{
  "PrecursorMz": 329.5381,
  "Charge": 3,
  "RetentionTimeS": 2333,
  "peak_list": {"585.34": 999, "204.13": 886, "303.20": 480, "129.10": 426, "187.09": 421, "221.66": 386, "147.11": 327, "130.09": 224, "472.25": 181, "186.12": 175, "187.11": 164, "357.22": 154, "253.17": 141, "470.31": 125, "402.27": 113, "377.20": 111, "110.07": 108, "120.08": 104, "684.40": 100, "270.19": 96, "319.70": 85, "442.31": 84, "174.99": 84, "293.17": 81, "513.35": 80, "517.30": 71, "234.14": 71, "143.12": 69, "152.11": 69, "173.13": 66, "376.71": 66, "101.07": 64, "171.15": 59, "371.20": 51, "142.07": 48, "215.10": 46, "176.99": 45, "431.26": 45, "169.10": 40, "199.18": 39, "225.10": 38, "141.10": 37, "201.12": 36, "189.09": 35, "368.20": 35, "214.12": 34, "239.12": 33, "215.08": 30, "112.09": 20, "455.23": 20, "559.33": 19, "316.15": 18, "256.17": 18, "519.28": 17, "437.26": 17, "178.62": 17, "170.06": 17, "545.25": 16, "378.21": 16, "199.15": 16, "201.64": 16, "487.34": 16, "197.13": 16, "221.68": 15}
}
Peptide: IRSLDVVGK (almost certain, 99%)
Chemical formula: C43H79N13O13
Mass error: +0.4 ppm
Explained intensity: 69%
Bond coverage: 8 of 8
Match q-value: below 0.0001
Measured neutral mass: 985.592 Da
Peaks accounted for: y1 = 147.11, y2 = 204.13, y3 = 303.20, y3++ = 152.11, y4 = 402.27, y4++ = 201.64, y5 = 517.30, y8++ = 437.26, b2 = 270.19, b3 = 357.22, b4 = 470.31, b5 = 585.34, b5++ = 293.17, b6 = 684.40, y1-H2O = 129.10, y1-NH3 = 130.09, y2-H2O = 186.12, y2-NH3 = 187.11, b2-NH3 = 253.17, a4 = 442.31, internal VV-CO = 171.15, internal SL-CO = 173.13, internal VV = 199.15, internal SL = 201.12, internal DV = 215.10, internal SLD = 316.15, internal RSLD = 472.25, immonium R-NH3 = 112.09

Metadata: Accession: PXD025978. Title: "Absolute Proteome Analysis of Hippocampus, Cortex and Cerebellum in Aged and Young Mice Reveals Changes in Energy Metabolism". organism=Mus musculus. Recorded for this sample: strain: C57BL/10J; extract: SDS lysate, MED FASP LysC and trypsin digest. Proteins were digested with trypsin. Instrument = Q Exactive HF; fragmentation = HCD.